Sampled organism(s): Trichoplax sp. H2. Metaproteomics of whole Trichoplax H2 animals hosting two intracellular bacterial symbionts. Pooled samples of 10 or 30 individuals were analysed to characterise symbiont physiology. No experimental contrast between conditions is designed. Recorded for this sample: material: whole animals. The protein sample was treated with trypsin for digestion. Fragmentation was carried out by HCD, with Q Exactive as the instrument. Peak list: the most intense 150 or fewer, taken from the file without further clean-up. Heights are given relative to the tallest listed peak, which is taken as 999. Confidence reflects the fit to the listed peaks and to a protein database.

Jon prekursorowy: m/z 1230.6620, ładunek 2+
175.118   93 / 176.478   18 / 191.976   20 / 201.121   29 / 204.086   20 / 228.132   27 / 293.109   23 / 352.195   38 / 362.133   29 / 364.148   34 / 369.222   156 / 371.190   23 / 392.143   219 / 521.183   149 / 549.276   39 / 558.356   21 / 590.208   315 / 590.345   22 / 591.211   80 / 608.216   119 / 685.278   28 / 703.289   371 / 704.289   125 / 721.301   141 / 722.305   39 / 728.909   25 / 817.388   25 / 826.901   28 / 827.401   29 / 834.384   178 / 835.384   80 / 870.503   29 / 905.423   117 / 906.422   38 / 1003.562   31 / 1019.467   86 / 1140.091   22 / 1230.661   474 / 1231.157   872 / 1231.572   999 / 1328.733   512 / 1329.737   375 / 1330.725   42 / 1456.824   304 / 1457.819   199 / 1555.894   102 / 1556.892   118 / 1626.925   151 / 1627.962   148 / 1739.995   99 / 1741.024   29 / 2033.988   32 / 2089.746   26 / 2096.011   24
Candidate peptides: {"(ac)-ADYESILAVKPEVFVFQLPPR": "99%"}
PTMs: acetylation on the N-terminus | Calculated monoisotopic mass: 2459.3100 Da | Precursor mass error: -0.2 ppm | Explained intensity: 76% | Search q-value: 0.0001 | Source protein: NECAP PHear domain-containing protein (TRIADDRAFT_57380, B3RZA3) | Order not shown by the fragments: A1-Y3, P11-V13, F14-L18
Fragment matches: [(175.118, "y1"), (369.222, "y3"), (1003.562, "y8"), (1328.733, "y11"), (1456.824, "y12"), (728.909, "y12^2"), (1555.894, "y13"), (1626.925, "y14"), (1739.995, "y15"), (870.503, "y15^2"), (392.143, "b3"), (521.183, "b4"), (608.216, "b5"), (721.301, "b6"), (834.384, "b7"), (905.423, "b8"), (352.195, "y3-NH3"), (590.208, "b5-H2O"), (703.289, "b6-H2O"), (364.148, "a3"), (1230.661, "prec^2"), (201.121, "int SI"), (293.109, "int YE"), (591.211, "b5-H2O 13C"), (704.289, "b6-H2O 13C"), (722.305, "b6 13C"), (835.384, "b7 13C"), (906.422, "b8 13C"), (1231.157, "prec^2 13C"), (1329.737, "y11 13C"), (1457.819, "y12 13C"), (1556.892, "y13 13C")]